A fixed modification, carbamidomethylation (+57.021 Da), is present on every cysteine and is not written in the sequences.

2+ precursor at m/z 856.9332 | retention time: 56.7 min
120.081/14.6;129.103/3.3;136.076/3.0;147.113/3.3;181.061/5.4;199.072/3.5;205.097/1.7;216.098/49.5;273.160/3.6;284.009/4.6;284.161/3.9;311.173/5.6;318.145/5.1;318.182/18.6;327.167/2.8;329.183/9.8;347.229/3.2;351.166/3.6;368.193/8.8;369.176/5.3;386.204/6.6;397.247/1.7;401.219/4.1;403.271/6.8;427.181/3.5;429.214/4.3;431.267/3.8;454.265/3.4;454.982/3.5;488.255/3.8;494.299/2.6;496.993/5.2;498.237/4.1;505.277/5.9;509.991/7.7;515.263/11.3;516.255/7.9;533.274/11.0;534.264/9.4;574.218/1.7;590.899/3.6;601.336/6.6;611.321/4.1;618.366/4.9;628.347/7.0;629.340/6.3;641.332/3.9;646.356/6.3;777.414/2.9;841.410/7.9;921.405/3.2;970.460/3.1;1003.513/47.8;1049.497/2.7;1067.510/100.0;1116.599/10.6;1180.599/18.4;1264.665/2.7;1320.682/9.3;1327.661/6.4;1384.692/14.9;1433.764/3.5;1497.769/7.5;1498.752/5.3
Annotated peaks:
mz,ion
147.11,y(1)+ +K
347.23,y(3)+ +SL
494.30,y(4)+ +F
641.33,y(5)+ +M(+15.99)
841.41,y(7)+ +AE
970.46,y(8)+ +E
1067.51,y(9)+ +P
534.26,y(9)++
1180.60,y(10)+ +L
1327.66,y(11)+ +F
1384.69,y(12)+ +G
1497.77,y(13)+ +L
216.10,b(2)+ +SQ
329.18,b(3)+ +L
386.20,b(4)+ +G
533.27,b(5)+ +F
646.36,b(6)+ +L
129.10,y(1)-H2O+
777.41,y(7)-CH4SO+
1003.51,y(9)-CH4SO+
1049.50,y(9)-H2O+
1116.60,y(10)-CH4SO+
1320.68,y(12)-CH4SO+
1433.76,y(13)-CH4SO+
199.07,b(2)-NH3+
311.17,b(3)-H2O+
368.19,b(4)-H2O+
369.18,b(4)-NH3+
515.26,b(5)-H2O+
628.35,b(6)-H2O+
629.34,b(6)-NH3+
505.28,a(5)+
618.37,a(6)+
205.10,int. GF
318.18,int. LGF
427.18,int. PEAE
431.27,int. LGFL
574.22,int. PEAEM(+15.99)
120.08,immonium F
Top hit: SQLGFLPEAEM(+15.99)FSLK
Reliability: confident, 99%
PTMs: oxidation on M11 | Elemental formula: C78H121N17O24S | Calculated mass: 1711.8491 Da | Bond coverage: 11 of 14 | Observed mass: 1711.852 Da | Order taken from the database: S1-Q2, A9-E10, S13-L14

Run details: This one is from Homo sapiens. Ion dissociation was performed by HCD.